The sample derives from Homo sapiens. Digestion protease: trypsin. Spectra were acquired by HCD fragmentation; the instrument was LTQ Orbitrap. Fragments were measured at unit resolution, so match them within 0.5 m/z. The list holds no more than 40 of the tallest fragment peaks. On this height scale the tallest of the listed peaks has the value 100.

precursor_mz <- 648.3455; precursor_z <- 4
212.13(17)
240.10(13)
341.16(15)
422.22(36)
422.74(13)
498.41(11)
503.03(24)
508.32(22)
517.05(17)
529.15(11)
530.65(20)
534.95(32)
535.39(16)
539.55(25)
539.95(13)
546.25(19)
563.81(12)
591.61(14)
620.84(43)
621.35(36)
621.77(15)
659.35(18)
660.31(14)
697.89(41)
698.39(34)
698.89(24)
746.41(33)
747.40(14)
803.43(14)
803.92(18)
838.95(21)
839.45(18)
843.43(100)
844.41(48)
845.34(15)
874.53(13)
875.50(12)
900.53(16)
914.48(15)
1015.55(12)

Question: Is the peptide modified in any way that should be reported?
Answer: None.

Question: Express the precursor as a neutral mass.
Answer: 2589.353 Da, from (m/z − 1.00728) × 4.

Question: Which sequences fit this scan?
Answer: KKKHHLQPENPGPGGAAPSLEQNR
Match confidence: very strong
Runners-up: none

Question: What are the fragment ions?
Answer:
b2-NH3	240.10
y7++	422.22
b14+++	517.05
y4	546.25
b9++	563.81
b10++	620.84
y5	659.35
b12++	697.89
y6	746.41
y6 isotope	747.40
b15++	803.92
b16++	838.95
y7	843.43
y7 isotope	844.41
b17++	874.53
b7	900.53
y8	914.48

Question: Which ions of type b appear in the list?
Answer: b7, b9, b10, b12, b14, b15, b16 and b17.